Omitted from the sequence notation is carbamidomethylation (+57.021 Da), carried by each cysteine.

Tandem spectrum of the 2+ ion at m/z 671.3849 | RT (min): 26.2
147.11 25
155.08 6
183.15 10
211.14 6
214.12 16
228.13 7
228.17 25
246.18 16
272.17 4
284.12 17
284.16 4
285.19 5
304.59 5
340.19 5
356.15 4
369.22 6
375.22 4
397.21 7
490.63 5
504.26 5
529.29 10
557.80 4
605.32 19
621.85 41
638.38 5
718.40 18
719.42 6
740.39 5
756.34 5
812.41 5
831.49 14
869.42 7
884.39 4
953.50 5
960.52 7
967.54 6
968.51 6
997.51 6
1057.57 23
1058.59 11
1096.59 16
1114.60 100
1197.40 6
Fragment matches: [(147.11, "y1 +K"), (246.18, "y2 +V"), (375.22, "y3 +E"), (504.26, "y4 +E"), (605.32, "y5 +T"), (718.40, "y6 +I"), (831.49, "y7 +I"), (960.52, "y8 +E"), (1057.57, "y9 +P"), (529.29, "y9²⁺"), (1114.60, "y10 +G"), (557.80, "y10²⁺"), (621.85, "y11²⁺ +K"), (228.17, "b2 +VK"), (285.19, "b3 +G"), (967.54, "b9"), (1096.59, "b10 +E"), (211.14, "b2-NH3"), (155.08, "int GP"), (284.12, "int GPE"), (340.19, "int PEI"), (397.21, "int GPEI")]
Putative peptide: VKGPEIITEEVK
Confidence: 0.99
Modified residues: none; Chemical formula: C60H104N14O20; Precursor error: +0.1 ppm; Share of listed intensity explained: 74%; Bond coverage: 11 of 11; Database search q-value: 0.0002; Order not shown by the fragments: none

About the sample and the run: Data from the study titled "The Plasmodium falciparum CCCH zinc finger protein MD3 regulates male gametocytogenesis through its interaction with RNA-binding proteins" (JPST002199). Sample conditions: organism: Plasmodium falciparum. Cleaved with trypsin. Spectra were acquired by HCD fragmentation.